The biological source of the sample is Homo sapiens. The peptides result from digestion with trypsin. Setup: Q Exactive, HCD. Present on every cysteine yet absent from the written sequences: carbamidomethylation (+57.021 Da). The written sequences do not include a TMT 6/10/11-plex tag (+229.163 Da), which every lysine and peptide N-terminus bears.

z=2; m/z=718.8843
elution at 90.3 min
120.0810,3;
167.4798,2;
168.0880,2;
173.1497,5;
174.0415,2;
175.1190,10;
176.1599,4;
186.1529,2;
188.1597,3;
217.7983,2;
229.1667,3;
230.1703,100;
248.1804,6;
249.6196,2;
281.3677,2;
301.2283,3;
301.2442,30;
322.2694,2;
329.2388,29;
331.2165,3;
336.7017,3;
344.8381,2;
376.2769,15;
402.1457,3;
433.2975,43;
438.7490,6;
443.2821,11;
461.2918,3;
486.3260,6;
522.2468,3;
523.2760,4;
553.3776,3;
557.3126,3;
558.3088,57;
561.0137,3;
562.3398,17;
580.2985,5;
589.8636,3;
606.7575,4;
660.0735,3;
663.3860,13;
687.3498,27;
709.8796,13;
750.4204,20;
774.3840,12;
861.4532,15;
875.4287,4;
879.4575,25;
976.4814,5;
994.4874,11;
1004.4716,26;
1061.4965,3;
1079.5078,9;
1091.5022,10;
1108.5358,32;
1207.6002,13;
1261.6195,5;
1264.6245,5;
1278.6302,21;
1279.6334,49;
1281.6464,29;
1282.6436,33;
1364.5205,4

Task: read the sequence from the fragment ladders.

The precursor ion at m/z 718.8843 carries charge 2+, so its neutral mass is 1435.754 Da.

The y ladder begins at 19.018 (water plus a proton) and is read from the C-terminus:
y1 376.2769: +357.2591 = K(+229.16)
y2 433.2975: +57.0206 = G
y3 562.3398: +129.0423 = E
y4 663.3860: +101.0462 = T
y5 750.4204: +87.0344 = S
y6 879.4575: +129.0371 = E
y7 994.4874: +115.0299 = D
y8 1108.5358: +114.0484 = N
From the last y ion up to MH+: 328.23 = V with the terminal +229.16

In the b series, reading runs from the N-terminus and begins at a proton (1.007):
b1 329.2388: +328.2315 = V with the terminal +229.16
b2 443.2821: +114.0433 = N
b3 558.3088: +115.0267 = D
b4 687.3498: +129.0410 = E
b5 774.3840: +87.0342 = S
b6 875.4287: +101.0447 = T
b7 1004.4716: +129.0429 = E
b8 1061.4965: +57.0249 = G
Spacing between the final b ion and MH+ minus water: 357.25 = K(+229.16)

Match: VNDESTEGK, calculated mass 1435.756 Da.

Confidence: 0.99
Peak labels:
376.2769: y1
433.2975: y2
562.3398: y3
663.3860: y4
750.4204: y5
879.4575: y6
994.4874: y7
1108.5358: y8
329.2388: b1
443.2821: b2
558.3088: b3
687.3498: b4
774.3840: b5
875.4287: b6
1004.4716: b7
1061.4965: b8
861.4532: y6-H2O
976.4814: y7-H2O
1091.5022: y8-NH3
301.2442: a1
709.8796: p-H2O²⁺
230.1703: tag ion